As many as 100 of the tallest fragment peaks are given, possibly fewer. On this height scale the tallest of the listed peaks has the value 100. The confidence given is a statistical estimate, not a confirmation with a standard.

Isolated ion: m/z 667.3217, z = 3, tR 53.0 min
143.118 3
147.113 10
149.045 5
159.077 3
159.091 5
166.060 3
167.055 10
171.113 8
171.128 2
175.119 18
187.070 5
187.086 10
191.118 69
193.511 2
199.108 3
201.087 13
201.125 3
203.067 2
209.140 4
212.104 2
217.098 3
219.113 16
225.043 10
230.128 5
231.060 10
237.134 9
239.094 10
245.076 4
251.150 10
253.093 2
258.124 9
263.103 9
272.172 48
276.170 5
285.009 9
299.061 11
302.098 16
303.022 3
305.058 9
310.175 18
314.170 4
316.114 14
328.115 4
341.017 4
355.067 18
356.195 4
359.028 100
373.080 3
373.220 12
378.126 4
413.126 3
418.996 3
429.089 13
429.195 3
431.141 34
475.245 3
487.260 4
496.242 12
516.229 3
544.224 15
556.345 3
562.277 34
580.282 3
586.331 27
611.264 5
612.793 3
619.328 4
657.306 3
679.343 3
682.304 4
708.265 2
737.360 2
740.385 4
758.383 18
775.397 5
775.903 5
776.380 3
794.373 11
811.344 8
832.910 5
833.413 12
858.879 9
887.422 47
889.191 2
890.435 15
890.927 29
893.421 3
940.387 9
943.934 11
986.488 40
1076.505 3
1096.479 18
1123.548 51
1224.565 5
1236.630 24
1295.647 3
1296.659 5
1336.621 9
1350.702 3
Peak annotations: 147.11 y(1) | 310.18 y(2) | 496.24 y(4) | 611.26 y(5) | 682.30 y(6) | 811.34 y(7) | 940.39 y(8) | 1096.48 y(10) | 1224.57 y(11) | 612.79 y(11)++ | 858.88 y(15)++ | 943.93 y(17)++ | 171.11 b(2) | 776.38 b(7) | 143.12 a(2)
Shortlist:
  LGLDETFKGVEEADGEYK: 90%
Modified residues: none | Chemical formula: C88H134N20O33 | Monoisotopic mass: 1998.9422 Da | Mass error: +0.5 ppm | Matched intensity: 11% | Backbone bonds with an ion: 12 of 17 | Protein: Ribosomal protein L5 homologue (smu4331, Q2WEJ8) | Position in protein: 57-74 | Species: Sordaria macrospora | Precursor neutral mass: 1998.943 Da

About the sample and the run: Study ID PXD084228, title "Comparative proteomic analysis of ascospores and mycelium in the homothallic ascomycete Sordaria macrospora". Organism: Sordaria macrospora. Proteins were proteolysed with trypsin. Instrument = Q Exactive HF; fragmentation = HCD.